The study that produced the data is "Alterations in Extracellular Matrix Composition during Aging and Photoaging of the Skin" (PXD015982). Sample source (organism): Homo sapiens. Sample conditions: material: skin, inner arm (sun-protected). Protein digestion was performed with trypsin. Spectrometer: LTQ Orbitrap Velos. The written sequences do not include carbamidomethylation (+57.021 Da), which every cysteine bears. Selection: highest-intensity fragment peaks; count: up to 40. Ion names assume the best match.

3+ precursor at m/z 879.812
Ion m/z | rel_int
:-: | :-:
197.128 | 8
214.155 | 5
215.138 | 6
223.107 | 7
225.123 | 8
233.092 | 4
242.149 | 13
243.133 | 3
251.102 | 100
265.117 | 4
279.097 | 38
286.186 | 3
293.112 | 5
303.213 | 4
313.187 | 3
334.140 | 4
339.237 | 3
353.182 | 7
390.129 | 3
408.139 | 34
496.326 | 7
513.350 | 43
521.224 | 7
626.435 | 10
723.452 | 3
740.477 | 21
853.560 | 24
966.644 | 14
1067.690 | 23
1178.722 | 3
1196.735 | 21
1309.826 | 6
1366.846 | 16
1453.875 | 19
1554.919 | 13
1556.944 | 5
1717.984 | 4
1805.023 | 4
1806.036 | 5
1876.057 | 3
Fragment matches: 303.213: y2 +KR; 513.350: y4 +PI; 626.435: y5 +I; 740.477: y6 +N; 853.560: y7 +L; 966.644: y8 +L; 1067.690: y9 +T; 1196.735: y10 +E; 1309.826: y11 +L; 1366.846: y12 +G; 1453.875: y13 +S; 1554.919: y14 +T; 1717.984: y15 +Y; 1805.023: y16 +S; 1876.057: y17 +A; 279.097: b2 +DY; 408.139: b3 +E; 521.224: b4 +L; 286.186: y2-NH3; 496.326: y4-NH3; 723.452: y6-NH3; 1178.722: y10-H2O; 390.129: b3-H2O; 251.102: a2; 197.128: int(TL-H2O); 214.155: int(LQ-CO); 215.138: int(TL); 225.123: int(EL-H2O); 242.149: int(LQ); 243.133: int(EL); 265.117: int(YT); 293.112: int(YE); 313.187: int(QLA); 339.237: int(PIK); 1806.036: y16 iso1
Interpretation: DYELQLASYTSGLETLLNIPIKR 0.99
Theoretical neutral mass: 2636.4061 Da | Matched intensity: 95% | Bond coverage: 18 of 22